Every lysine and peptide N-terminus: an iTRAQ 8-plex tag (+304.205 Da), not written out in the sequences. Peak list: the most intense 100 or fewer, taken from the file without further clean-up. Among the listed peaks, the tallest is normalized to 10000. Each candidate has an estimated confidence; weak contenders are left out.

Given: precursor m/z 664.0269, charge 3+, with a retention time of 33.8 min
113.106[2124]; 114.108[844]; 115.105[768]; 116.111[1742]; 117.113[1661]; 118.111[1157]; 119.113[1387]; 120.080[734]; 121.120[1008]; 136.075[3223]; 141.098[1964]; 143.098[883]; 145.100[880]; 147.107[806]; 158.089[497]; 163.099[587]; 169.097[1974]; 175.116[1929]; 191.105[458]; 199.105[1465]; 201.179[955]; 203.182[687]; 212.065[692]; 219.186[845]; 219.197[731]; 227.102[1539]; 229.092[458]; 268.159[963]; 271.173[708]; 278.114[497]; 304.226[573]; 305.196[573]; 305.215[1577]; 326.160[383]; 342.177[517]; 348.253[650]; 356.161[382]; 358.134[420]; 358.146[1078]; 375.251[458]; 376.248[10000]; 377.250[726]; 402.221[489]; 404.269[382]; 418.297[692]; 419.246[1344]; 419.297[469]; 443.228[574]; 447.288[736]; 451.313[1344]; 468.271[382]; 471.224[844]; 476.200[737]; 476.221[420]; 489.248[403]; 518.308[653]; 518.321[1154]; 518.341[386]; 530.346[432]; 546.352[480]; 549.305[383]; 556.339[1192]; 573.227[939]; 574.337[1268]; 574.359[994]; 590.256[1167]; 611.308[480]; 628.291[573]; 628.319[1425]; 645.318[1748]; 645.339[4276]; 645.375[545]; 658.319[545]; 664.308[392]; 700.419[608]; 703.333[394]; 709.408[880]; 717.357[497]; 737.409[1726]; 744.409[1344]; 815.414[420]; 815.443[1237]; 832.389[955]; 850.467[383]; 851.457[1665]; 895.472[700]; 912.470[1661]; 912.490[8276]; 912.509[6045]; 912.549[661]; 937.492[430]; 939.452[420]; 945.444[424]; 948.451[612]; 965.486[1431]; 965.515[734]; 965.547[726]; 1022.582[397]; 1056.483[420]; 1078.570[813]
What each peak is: {"376.248": "b1", "912.490": "y8", "645.339": "y5", "136.075": "immonium Y", "113.106": "reporter ion", "169.097": "internal-PA", "175.116": "y1", "116.111": "reporter ion", "737.409": "b4", "851.457": "b5", "117.113": "reporter ion", "227.102": "internal-PE", "199.105": "internal-PT", "965.486": "b6", "628.319": "y5-NH3", "119.113": "reporter ion", "419.246": "y3", "744.409": "y6", "815.443": "y7", "556.339": "b3-H2O", "590.256": "internal-PTYNN", "118.111": "reporter ion", "121.120": "reporter ion", "574.359": "b3", "114.108": "reporter ion", "471.224": "internal-PEML", "1078.570": "b7", "115.105": "reporter ion", "377.250": "b1 iso1", "271.173": "y2-NH3", "895.472": "y8-NH3", "348.253": "a1", "948.451": "b6-NH3", "342.177": "internal-NNL", "158.089": "y1-NH3", "278.114": "internal-YN", "402.221": "y3-NH3", "546.352": "a3", "229.092": "internal-NN"}
Matches:
#1 APTYNNLPAVPEMLR, 0.99
Theoretical neutral mass: 1989.0660 Da; Precursor error: -3.6 ppm; Matched intensity: 57%; Backbone bonds with an ion: 11 of 14; Source protein: Hydrogenase 3 large subunit (hycE, A0A097QTY4); Protein positions: 532-546; Protein's organism: Thermococcus eurythermalis; Stretches of unproven order: P2-T3, P11-E12, M13-L14

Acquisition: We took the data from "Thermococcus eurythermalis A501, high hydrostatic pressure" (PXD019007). Source organism: Thermococcus eurythermalis. Cells lysed in urea/thiourea/CHAPS, reduced, alkylated, acetone precipitated, trypsin digested, 8-plex iTRAQ labelled, pooled, SCX fractionated into 20 fractions; nano-LC C18 35 min gradient, TripleTOF 5600 IDA. The sample: strain: A501; material: cells; medium: Thermococcales rich medium; genome: CP008887-CP008888. Digested with trypsin. Data acquired on TripleTOF 5600.